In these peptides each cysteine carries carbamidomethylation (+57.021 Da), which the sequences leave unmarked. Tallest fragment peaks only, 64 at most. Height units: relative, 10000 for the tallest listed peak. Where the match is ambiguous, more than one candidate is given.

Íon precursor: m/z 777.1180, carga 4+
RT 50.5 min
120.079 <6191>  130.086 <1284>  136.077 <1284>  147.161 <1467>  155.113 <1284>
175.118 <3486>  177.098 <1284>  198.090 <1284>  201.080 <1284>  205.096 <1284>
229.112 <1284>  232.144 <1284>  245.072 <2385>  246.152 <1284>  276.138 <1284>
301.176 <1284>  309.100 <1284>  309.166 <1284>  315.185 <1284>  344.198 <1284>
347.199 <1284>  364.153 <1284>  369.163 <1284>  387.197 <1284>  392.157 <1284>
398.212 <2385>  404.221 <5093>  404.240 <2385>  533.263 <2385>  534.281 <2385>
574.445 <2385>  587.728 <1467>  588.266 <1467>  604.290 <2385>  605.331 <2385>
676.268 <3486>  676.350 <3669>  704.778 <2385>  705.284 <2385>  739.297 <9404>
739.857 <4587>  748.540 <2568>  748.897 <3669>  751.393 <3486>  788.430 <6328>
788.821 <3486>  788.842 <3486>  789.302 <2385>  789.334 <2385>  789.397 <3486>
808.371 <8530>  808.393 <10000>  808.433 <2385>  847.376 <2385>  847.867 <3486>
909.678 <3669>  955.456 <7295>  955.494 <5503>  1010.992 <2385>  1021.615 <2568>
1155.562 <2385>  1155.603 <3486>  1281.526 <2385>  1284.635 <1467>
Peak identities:
y1: 175.118
y2: 246.152
y3: 347.199
y4: 404.221
y5: 533.263
y6: 604.290
y7: 751.393
y8: 808.393
y9: 955.456
y11: 1155.562
b14++: 676.268
b15++: 704.778
b18++: 847.376
y4-NH3: 387.197
b16-H2O++: 739.297
b17-H2O++: 788.842
imm F: 120.079
b15++ M+1: 705.284
b17-H2O++ M+1: 789.334
b18++ M+1: 847.867
Candidate: DDDGHGTHTATTAAGSVVEGASLFGFAEGTAR, 0.90
Elemental formula: C130H197N39O50
Monoisotopic mass: 3104.4071 Da
Mass error: +11.5 ppm
Share of listed intensity explained: 42%
Stretches of unproven order: D1-A14, S16-V18, E19-A21, S22-L23

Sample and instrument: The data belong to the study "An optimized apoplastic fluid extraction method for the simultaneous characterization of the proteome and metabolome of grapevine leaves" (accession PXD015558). The material is from Vitis vinifera. Recorded for this sample: material: leaf apoplastic fluid; extract: apoplastic proteins, methanol/ammonium acetate precipitated, in-gel trypsin digest. The proteins were cleaved with trypsin. The instrument used was TripleTOF 6600.